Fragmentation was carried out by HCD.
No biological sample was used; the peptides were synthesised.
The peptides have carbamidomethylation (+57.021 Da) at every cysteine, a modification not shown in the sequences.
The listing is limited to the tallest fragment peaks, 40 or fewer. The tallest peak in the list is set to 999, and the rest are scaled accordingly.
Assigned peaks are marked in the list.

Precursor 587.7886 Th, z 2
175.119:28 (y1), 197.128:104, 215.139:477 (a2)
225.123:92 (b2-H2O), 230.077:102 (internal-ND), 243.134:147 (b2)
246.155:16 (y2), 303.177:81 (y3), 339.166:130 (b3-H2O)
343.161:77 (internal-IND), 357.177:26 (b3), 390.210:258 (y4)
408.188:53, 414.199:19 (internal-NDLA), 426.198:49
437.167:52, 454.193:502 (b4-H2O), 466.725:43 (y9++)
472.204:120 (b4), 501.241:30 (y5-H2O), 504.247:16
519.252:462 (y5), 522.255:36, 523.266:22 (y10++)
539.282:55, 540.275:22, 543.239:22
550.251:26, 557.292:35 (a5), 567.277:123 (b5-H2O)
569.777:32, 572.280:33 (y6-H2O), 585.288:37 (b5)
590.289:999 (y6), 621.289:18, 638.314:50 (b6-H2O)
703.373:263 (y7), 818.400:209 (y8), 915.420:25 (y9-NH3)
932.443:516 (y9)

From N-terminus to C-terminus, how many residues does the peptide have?
A total of 11 residues.

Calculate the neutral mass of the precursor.
The expression (m/z − 1.00728) × 2 evaluates to 1173.563 Da.

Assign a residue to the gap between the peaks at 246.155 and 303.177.
The gap amounts to 57.022; the matching residue is glycine (G) at residue mass 57.021.

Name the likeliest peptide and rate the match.
EINDLAESGAR
Confidence in the match: 0.99
Competing matches: none found

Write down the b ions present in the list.
b2, b3, b4 and b5.

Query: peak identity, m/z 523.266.
For m/z 523.266, the assignment is y10++: the last 10 residues (INDLAESGAR), charge 2+.